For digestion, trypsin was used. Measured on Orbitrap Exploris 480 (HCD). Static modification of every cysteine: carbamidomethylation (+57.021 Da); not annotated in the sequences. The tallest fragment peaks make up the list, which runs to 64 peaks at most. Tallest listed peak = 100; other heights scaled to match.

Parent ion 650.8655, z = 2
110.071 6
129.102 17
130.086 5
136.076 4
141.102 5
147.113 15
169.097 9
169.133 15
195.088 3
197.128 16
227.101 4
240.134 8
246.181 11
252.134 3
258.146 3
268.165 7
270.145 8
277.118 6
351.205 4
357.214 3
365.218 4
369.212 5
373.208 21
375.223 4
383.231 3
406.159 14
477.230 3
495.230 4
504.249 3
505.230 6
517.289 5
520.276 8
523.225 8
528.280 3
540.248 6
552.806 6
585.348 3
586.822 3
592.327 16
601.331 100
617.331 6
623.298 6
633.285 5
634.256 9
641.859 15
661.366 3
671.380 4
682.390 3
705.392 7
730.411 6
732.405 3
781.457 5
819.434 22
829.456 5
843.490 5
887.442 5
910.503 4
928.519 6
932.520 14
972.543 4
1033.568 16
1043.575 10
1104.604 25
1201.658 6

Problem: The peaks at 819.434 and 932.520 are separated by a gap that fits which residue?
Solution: The separation is 113.086, consistent with leucine or isoleucine (L/I) at residue mass 113.084.

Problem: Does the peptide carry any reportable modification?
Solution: No, nothing to report.

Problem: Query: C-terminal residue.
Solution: Lysine (K)

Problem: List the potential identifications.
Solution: VPATINGKFPEK, probability 99%

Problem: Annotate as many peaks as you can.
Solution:
y1	147.113
y3	373.208
y4	520.276
y6	705.392
y7	819.434
y8	932.520
y9	1033.568
y9++	517.289
y10	1104.604
y10++	552.806
y11	1201.658
y11++	601.331
b2	197.128
b3	268.165
b4	369.212
b8	781.457
b9	928.519
y1-H2O	129.102
y1-NH3	130.086
y2-H2O	258.146
y11-H2O++	592.327
b4-H2O	351.205
a2	169.133
precursor-H2O++	641.859
PA-CO internal	141.102
PA internal	169.097
PE internal	227.101
PAT-H2O internal	252.134
PAT internal	270.145
PATI internal	383.231

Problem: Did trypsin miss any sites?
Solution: Uncut after K8; total 1.

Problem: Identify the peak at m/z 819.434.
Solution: What appears at m/z 819.434 is y7, namely the last 7 residues (NGKFPEK), charge 1+.

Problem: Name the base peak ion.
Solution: That's y11++ at m/z 601.331, in other words the last 11 residues (PATINGKFPEK), charge 2+.

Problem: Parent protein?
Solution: TPR domain protein (BT_2844, Q8A3W0, Bacteroides thetaiotaomicron), residues 36 to 47; number of other genes with the same peptide: 14.